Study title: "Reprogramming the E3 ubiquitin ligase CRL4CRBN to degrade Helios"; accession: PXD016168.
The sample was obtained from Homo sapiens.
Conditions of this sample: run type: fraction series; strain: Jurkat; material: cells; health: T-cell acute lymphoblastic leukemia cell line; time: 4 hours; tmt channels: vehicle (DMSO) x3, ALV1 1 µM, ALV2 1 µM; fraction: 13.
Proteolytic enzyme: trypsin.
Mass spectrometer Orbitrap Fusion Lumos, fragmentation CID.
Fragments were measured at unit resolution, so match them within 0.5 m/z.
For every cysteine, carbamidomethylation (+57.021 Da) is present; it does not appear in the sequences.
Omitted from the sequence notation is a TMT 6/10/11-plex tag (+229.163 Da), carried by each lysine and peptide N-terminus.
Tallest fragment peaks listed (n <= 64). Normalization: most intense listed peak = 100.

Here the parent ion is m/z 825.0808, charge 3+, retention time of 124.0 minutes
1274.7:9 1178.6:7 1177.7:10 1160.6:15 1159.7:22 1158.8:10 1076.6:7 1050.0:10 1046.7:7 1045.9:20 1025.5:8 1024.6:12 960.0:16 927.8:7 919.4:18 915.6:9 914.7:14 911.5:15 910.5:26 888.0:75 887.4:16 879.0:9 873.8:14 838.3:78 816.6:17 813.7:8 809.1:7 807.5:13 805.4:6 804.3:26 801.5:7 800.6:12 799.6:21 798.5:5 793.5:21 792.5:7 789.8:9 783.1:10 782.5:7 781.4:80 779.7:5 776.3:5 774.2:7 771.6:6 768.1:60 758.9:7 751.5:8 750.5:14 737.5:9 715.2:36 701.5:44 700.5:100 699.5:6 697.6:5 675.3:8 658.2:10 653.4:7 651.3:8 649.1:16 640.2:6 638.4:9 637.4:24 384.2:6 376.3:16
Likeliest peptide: YEDICPS[-18.0106]THNMDVPNIK
Confidence: 0.75
Also possible: YEDICPST[-18.0106]HNMDVPNIK (confidence 0.15)
Same sequence; the site is what is uncertain.
Neutral mass: 2472.221 Da
Peak annotations, assuming the first: y4 700.5, b12(2+) 838.3, y4+i 701.5, b10(2+) 715.2, b5 910.5, b3 637.4, y8 1159.7, y5 799.6, y14(2+) 919.4, b13(2+) 887.4, y9(2+) or b9-H2O(2+) 649.1, y1 376.3, b5+i 911.5, y8+i 1160.6, b4 750.5, y6 914.7, y5+i 800.6, b8 1177.7, b9(2+) 658.2, y6+i 915.6, b3+i 638.4, b4+i 751.5, b8+i 1178.6, b7 1076.6, y10(2+) 699.5